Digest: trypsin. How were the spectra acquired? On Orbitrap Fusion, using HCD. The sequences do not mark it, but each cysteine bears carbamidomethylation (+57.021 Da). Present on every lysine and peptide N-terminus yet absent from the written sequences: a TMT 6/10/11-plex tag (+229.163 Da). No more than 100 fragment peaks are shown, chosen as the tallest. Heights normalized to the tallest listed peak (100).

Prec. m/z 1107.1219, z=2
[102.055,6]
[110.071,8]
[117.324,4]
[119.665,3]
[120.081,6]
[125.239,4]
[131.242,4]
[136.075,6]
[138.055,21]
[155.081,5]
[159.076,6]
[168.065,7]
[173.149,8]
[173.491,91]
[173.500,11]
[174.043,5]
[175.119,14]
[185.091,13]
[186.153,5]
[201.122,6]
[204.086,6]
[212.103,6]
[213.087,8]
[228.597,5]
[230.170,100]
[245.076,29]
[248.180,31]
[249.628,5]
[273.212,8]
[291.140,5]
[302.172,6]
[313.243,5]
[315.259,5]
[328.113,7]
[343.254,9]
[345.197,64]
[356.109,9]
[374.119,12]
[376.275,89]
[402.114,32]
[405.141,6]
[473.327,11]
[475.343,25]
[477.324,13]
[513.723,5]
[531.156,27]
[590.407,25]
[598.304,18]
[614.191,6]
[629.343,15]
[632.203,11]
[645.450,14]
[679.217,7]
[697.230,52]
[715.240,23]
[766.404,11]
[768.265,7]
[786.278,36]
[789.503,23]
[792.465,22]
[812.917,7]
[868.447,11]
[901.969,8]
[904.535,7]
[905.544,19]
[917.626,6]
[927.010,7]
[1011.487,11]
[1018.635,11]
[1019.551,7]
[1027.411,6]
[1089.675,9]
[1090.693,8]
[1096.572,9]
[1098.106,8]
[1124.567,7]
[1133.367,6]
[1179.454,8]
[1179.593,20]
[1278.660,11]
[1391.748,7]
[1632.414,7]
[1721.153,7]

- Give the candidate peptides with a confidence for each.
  {"N[Deamidated]GGLGHMNIALLSDLTK": "99%"}

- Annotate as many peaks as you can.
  {"376.28": "y1", "477.32": "y2", "590.41": "y3", "792.47": "y5", "905.54": "y6", "1018.64": "y7", "1089.68": "y8", "345.20": "b1", "629.34": "b5", "766.40": "b6", "1011.49": "b8", "1124.57": "b9", "598.30": "b10++", "1096.57": "a9", "1098.11": "prec-H2O++", "110.07": "H immonium", "230.17": "cleaved tag"}